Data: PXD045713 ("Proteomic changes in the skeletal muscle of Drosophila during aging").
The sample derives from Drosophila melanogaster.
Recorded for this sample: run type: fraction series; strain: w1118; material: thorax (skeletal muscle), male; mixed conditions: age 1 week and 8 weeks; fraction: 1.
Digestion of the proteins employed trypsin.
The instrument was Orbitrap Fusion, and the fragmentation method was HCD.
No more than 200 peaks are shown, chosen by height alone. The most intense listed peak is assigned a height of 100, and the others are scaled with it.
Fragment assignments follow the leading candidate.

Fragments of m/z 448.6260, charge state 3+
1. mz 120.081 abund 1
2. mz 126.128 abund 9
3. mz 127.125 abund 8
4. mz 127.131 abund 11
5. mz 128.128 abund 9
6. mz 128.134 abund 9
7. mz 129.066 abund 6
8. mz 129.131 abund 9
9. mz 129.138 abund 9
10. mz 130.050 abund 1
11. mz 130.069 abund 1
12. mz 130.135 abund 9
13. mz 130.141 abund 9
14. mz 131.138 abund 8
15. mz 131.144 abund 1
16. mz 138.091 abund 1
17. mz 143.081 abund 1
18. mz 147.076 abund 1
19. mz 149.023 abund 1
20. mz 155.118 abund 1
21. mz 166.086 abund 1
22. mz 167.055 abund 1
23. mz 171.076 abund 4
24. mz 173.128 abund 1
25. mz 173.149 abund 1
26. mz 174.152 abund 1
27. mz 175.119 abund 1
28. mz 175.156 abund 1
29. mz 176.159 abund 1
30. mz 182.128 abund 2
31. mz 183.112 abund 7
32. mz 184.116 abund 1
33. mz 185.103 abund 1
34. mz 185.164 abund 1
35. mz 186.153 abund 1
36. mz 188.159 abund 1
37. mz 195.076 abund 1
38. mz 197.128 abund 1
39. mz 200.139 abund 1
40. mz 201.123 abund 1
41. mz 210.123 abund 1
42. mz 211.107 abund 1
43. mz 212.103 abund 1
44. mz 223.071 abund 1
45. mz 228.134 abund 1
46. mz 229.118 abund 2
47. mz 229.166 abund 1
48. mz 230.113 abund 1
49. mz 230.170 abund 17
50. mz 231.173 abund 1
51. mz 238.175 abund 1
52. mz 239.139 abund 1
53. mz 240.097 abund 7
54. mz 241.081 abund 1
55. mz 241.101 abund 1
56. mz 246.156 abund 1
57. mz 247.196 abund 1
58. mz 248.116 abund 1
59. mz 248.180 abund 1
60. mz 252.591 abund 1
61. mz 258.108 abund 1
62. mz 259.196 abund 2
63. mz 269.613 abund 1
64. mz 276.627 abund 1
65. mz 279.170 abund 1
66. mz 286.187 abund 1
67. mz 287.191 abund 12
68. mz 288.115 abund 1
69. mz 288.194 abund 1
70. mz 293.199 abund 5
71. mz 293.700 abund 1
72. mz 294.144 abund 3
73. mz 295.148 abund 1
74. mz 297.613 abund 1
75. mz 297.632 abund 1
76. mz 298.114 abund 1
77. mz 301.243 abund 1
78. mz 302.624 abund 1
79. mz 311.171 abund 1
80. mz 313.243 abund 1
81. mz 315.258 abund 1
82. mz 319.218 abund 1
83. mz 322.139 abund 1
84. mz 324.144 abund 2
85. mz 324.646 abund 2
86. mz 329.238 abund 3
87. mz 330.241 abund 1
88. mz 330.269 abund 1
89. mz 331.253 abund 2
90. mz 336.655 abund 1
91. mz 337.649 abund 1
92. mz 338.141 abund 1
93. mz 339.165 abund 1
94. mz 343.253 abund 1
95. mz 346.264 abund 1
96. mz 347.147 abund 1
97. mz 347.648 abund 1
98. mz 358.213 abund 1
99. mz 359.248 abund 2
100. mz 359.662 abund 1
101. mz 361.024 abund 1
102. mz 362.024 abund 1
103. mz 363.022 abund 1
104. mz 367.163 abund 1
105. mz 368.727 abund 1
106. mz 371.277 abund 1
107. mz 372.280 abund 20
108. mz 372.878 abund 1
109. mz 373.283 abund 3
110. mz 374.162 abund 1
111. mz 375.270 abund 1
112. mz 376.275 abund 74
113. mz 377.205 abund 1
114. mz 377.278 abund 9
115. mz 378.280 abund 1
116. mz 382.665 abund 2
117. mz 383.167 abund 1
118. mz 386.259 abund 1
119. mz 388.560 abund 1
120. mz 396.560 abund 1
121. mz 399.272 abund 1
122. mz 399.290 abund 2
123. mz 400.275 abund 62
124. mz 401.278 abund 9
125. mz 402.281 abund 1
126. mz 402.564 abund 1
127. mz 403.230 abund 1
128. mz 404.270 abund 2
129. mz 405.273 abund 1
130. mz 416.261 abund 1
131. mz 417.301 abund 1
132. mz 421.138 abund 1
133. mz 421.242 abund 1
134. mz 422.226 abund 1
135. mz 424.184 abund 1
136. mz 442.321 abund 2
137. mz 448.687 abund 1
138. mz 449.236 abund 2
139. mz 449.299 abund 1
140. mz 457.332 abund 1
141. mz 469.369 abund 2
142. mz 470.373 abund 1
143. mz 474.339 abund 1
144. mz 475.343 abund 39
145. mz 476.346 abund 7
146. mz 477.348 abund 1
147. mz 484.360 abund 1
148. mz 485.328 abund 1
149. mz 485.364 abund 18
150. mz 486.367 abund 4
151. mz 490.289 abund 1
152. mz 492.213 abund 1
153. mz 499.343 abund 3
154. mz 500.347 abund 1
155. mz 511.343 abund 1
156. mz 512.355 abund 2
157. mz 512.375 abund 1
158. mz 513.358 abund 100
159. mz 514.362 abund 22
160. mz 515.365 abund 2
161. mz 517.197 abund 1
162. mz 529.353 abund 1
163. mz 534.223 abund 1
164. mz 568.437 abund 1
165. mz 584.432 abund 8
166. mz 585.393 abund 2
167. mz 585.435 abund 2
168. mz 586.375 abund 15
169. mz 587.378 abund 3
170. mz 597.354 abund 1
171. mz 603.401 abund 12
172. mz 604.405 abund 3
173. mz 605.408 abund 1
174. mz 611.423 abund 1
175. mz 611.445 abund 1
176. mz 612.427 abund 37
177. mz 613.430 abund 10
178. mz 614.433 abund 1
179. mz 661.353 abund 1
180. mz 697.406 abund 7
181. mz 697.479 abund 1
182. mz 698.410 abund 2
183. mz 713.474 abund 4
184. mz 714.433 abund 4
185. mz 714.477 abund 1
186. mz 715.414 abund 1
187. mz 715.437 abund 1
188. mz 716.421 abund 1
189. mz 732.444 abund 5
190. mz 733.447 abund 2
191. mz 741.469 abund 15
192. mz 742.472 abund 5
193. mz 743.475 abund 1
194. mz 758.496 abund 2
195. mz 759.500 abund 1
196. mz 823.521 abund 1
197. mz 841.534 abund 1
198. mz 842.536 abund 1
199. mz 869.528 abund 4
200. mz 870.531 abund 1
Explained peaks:
376.275,y1
475.343,y2
238.175,y2^2+
603.401,y3
732.444,y4
416.261,y5^2+
287.191,b1
400.275,b2
513.358,b3
612.427,b4
741.469,b5
869.528,b6
359.248,y1-17
457.332,y2-18
585.393,y3-18
586.375,y3-17
714.433,y4-18
715.414,y4-17
358.213,y4-17^2+
259.196,a1
372.280,a2
485.364,a3
584.432,a4
713.474,a5
841.534,a6
200.139,int QV-28
201.123,int VE-28
211.107,int VE-18
228.134,int QV
229.118,int VE
230.113,int EQ-28
240.097,int EQ-18
258.108,int EQ
230.170,whole tag
126.128,reporter
127.125,reporter
127.131,reporter
128.128,reporter
128.134,reporter
129.131,reporter
129.138,reporter
130.135,reporter
130.141,reporter
131.138,reporter
131.144,reporter
231.173,whole tag 13C
241.101,int EQ-18 13C
288.194,b1 13C
373.283,a2 13C
377.278,y1 13C
378.280,y1 13C2
401.278,b2 13C
402.281,b2 13C2
476.346,y2 13C
477.348,y2 13C2
486.367,a3 13C
514.362,b3 13C
515.365,b3 13C2
585.435,a4 13C
587.378,y3-17 13C
604.405,y3 13C
605.408,y3 13C2
613.430,b4 13C
614.433,b4 13C2
714.477,a5 13C
715.437,y4-18 13C
716.421,y4-17 13C
733.447,y4 13C
742.472,b5 13C
743.475,b5 13C2
842.536,a6 13C
870.531,b6 13C
Best hit: [+229.1629]-GLLVEQVK[+229.1629]
Chance of being right: 99%
PTMs: a TMT 6/10/11-plex tag on the N-terminus and a TMT 6/10/11-plex tag on K8
Share of listed intensity explained: 84%
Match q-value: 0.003
Order not shown by the fragments: none